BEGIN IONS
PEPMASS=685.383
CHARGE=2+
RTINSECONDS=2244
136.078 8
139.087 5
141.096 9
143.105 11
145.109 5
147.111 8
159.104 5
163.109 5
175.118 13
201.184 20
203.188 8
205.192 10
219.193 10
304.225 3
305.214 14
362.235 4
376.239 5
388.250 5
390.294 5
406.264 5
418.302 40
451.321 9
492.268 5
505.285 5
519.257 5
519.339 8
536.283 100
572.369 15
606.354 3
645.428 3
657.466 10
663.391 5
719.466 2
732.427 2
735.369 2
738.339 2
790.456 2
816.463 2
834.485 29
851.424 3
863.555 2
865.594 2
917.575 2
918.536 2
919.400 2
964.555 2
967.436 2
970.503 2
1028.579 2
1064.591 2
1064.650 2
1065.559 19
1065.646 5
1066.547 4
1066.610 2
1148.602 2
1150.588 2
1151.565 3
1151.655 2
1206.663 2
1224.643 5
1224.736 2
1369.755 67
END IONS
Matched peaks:
- 175.118: y1
- 536.283: y4
- 738.339: y6
- 851.424: y7
- 406.264: b1
- 519.339: b2
- 719.466: b4
- 834.485: b5
- 519.257: y4-NH3
- 816.463: b5-H2O
- 1369.755: p
- 136.078: imm. Y
- 305.214: tag ion
Possible sequences:
1. [iTRAQ8plex]-TLLSDPTYR - 0.99
Modified residues: an iTRAQ 8-plex tag on the N-terminus
Backbone bonds with an ion: 6 of 8
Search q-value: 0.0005
Organism: Homo sapiens
Residues whose order the peaks leave open: P6-Y8

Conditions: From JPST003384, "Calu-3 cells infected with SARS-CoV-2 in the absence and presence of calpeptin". The sample originates from Homo sapiens. Sample conditions: strain: Calu-3; material: cells. Peptides were produced with trypsin as the protease. Mass spectrometer: TripleTOF 5600.